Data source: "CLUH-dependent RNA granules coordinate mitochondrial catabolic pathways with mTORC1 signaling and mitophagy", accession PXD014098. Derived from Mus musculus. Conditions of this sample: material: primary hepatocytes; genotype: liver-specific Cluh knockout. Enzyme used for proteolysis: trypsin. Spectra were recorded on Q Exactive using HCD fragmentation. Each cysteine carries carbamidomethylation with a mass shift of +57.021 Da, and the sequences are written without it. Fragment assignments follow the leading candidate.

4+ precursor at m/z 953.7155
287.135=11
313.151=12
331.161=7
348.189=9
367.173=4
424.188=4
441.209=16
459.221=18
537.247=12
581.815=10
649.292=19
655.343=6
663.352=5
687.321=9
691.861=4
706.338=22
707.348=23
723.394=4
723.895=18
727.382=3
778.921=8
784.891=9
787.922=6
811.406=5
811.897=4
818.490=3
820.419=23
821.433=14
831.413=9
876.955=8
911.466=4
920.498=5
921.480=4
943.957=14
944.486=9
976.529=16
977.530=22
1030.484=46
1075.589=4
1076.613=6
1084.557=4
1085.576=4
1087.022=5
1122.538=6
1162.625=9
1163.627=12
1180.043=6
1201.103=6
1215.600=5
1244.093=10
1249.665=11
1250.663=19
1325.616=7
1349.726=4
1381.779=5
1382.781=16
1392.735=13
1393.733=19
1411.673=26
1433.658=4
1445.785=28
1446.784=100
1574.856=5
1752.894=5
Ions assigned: 1411.673 -> y11, 706.338 -> y11^2, 1030.484 -> y17^2, 687.321 -> y17^3, 1087.022 -> y18^2 +I, 1122.538 -> y19^2 +A, 1180.043 -> y20^2 +D, 1244.093 -> y22^2 +GA, 1325.616 -> y23^2 +Y, 1433.658 -> y25^2 +SE, 367.173 -> b3 +THQ, 818.490 -> b7, 1162.625 -> b10 +QSE, 581.815 -> b10^2, 663.352 -> b11^2 +Y, 691.861 -> b12^2 +G, 727.382 -> b13^2 +A, 784.891 -> b14^2 +D, 820.419 -> b15^2 +A, 1752.894 -> b16 +I, 876.955 -> b16^2, 1201.103 -> b22^2, 649.292 -> y10-17^2, 811.406 -> b15-18^2, 811.897 -> b15-17^2, 1163.627 -> b10 iso1
Candidate peptides:
1) THQKPIIQSEYGADAIPGIHEDPPRMFSEEYQK (90%)
Molecular formula: C169H255N45O54S | Share of listed intensity explained: 36% | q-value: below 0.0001 | Protein match: Beta-glucuronidase (Gusb, P12265) | Taxon: Mus musculus | Measured neutral mass: 3810.833 Da
Likely interfering peptide: TASAQPVSSVGVLGLGTM[Oxidation]GR [z=2] - 331.161 -> b4, 459.221 -> b5, 537.247 -> y5, 655.343 -> b7, 707.348 -> y7, 976.529 -> y10, 1075.589 -> y11, 1249.665 -> y13, 1445.785 -> y15